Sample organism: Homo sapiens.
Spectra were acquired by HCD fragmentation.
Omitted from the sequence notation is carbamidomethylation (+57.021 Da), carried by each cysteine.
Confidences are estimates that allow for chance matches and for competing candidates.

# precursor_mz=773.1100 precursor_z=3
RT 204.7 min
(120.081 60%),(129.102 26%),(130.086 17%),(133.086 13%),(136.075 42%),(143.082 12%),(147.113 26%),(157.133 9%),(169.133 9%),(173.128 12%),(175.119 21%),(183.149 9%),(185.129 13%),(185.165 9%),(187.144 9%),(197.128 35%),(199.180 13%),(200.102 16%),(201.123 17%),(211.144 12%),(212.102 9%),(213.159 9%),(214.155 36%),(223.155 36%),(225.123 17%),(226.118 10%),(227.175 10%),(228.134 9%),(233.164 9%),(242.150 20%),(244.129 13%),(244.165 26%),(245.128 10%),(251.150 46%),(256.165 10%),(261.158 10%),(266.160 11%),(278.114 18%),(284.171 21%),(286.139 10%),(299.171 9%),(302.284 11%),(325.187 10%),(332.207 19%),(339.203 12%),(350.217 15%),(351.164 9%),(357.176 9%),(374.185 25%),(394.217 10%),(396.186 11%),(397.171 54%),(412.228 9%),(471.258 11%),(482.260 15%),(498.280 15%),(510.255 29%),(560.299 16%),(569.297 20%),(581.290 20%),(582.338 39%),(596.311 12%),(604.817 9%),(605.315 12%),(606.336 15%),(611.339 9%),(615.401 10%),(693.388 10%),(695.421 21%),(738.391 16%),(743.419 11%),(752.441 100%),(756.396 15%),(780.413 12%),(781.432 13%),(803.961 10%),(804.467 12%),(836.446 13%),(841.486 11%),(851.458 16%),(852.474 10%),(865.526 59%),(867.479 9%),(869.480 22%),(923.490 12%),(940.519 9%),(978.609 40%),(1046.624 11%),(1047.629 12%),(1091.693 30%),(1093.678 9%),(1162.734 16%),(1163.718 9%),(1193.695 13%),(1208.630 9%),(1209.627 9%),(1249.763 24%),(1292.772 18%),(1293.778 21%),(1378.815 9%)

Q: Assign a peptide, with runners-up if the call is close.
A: QLGDLALSAAQSALLLGIGLQHK
Confidence in the match: 99%

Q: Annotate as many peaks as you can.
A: y1-H2O at 129.10, y1-NH3 at 130.09, internal AA at 143.08, y1 at 147.11, internal LA-CO at 157.13, internal LS-CO at 173.13, internal LA at 185.13, internal LL-CO at 199.18, internal AQ at 200.10, internal LS at 201.12, a2 at 214.16, b2-NH3 at 225.12, internal LL at 227.18, internal GIG at 228.13, b2 at 242.15, y2-H2O at 266.16, y2 at 284.17, internal LGD at 286.14, b3 at 299.17, internal GDLA at 357.18, y3-H2O at 394.22, b4-H2O at 396.19, b4-NH3 at 397.17, y3 at 412.23, b5-NH3 at 510.26, b6-NH3 at 581.29, y5 at 582.34, b7-H2O at 693.39, y6 at 695.42, y7 at 752.44, y16^2 at 803.96, y16^2 13C at 804.47, b9-H2O at 851.46, y8 at 865.53, b9 at 869.48, b10-NH3 at 923.49, b10 at 940.52, y9 at 978.61, y10 at 1091.69, y11 at 1162.73, b13-H2O at 1208.63, b13-NH3 at 1209.63, y12 at 1249.76

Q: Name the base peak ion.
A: mz=752.441; ion=y7; description=the last 7 residues (GIGLQHK), charge 1+

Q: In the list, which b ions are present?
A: b2, b3, b9 and b10.

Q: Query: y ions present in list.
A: y1, y2, y3, y5, y6, y7, y8, y9, y10, y11, y12 and y16.

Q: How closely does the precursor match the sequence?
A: m/z calculated: 773.1128. Resulting error: -3.6 ppm.